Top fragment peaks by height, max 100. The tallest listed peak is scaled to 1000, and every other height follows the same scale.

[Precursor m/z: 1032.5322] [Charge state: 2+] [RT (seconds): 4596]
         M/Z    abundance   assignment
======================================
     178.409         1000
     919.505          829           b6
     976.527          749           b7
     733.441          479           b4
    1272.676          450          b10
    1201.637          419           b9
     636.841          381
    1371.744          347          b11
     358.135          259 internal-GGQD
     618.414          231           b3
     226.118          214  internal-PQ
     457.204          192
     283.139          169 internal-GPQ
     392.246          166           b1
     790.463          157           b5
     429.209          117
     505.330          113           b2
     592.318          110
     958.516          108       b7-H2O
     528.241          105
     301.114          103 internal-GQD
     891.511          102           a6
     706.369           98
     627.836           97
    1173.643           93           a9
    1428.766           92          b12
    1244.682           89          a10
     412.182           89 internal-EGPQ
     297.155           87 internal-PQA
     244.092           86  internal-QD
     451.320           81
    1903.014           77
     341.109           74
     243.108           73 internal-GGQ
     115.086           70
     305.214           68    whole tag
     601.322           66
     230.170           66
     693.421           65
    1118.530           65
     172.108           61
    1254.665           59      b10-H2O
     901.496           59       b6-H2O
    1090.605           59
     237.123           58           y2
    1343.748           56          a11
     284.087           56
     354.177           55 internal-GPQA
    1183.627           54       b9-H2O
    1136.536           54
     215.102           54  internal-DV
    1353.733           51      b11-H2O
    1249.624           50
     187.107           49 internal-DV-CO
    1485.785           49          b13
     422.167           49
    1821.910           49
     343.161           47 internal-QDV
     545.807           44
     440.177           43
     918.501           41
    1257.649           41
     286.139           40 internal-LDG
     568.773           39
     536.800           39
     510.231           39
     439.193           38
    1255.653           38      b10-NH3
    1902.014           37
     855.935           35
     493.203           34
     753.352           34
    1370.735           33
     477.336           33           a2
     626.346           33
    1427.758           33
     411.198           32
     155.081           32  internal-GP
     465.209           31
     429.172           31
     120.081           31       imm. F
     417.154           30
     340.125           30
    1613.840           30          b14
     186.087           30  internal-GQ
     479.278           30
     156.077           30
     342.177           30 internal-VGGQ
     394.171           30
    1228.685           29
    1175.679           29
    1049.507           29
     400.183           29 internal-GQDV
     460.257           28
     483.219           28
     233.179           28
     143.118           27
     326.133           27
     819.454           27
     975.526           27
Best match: [+304.2071]-SLLDGEGPQAVGGQDVAF
Certainty: 99%
Lower-ranked matches: none
Elemental formula: C84[13C]7H143N21[15N]2O31 | Theoretical neutral mass: 2063.0496 Da | Precursor error: +0.1 ppm | Intensity explained: 61% | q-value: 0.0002 | From protein: SH3 and PX domain-containing protein 2B (SH3PXD2B, A1X283) | Location: 679-696 | Protein's organism: Homo sapiens | Observed mass: 2063.050 Da | Termini: one end was not made by the enzyme

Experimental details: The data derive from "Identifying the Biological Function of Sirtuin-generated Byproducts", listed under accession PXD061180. Taxonomy: Homo sapiens. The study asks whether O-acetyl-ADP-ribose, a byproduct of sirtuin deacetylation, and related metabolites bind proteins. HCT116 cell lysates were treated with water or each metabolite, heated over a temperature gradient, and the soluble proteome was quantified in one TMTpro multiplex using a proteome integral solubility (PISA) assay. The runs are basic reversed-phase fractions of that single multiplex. Sample conditions: strain: HCT116; material: cell lysate; extract: soluble fraction after 48-58 °C heat gradient; multiplexed treatments: water control, O-acetyl-ADP-ribose, ADP-ribose, nicotinamide, NAD, AMP (1 mM each). The protease used was trypsin. Fragmentation: HCD; instrument: Orbitrap Fusion Lumos.